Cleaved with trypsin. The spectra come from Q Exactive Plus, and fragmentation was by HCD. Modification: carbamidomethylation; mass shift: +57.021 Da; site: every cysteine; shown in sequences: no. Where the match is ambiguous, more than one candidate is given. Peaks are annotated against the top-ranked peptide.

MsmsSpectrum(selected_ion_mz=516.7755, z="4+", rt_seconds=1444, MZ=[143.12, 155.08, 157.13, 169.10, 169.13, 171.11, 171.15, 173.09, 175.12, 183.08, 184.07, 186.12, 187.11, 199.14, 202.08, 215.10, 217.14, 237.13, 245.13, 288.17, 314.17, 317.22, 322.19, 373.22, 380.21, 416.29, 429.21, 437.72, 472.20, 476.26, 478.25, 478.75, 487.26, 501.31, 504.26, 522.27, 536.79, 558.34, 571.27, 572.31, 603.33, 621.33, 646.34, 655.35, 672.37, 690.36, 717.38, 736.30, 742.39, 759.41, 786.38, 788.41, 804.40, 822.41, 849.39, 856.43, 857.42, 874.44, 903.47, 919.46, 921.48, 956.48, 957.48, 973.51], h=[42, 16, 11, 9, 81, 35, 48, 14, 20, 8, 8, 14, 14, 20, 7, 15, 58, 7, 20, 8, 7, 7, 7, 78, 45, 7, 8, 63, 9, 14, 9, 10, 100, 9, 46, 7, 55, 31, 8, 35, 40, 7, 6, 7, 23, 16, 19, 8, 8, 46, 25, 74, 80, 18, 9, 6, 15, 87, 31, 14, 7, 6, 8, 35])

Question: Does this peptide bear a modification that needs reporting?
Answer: The answer is no.

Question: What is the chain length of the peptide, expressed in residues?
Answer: Number of residues: 20.

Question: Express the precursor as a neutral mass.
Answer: 2063.073 Da [(m/z − 1.00728) × 4].

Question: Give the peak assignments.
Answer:
int VA-CO 143.12
int VS-H2O 169.10
int VA 171.11
int VV-CO 171.15
a2 173.09
y1 175.12
b2-H2O 183.08
int SN-H2O 184.07
int GK 186.12
int VS 187.11
int VV 199.14
int SN 202.08
int VD 215.10
int HV 237.13
int VVD 314.17
int ALH 322.19
y3 373.22
y7^2+ 380.21
y8-NH3^2+ 429.21
y8^2+ 437.72
y9-H2O^2+ 478.25
y9-NH3^2+ 478.75
y9^2+ 487.26
y4 501.31
b5-H2O 504.26
b5 522.27
y10^2+ 536.79
y5 558.34
y11^2+ 572.31
b6-H2O 603.33
b6 621.33
y6-NH3 655.35
b7-H2O 690.36
y7-NH3 742.39
y7 759.41
b8-H2O 804.40
b8 822.41
y8-H2O 856.43
y8-NH3 857.42
y8 874.44
b9-H2O 903.47
b9 921.48
y9-NH3 956.48
y9 973.51

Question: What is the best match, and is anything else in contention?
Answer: EAALHVSNVAVVDSNGKPTR
Confidence in the match: 99%

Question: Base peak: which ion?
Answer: The ion observed at m/z 487.26 is y9^2+. It represents the last 9 residues (VDSNGKPTR), charge 2+.

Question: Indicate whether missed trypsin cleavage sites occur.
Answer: Missed sites: 0.

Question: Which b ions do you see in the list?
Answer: b5, b6, b8 and b9.

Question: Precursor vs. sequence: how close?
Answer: Theory gives m/z 516.7763; the error is then -1.5 ppm.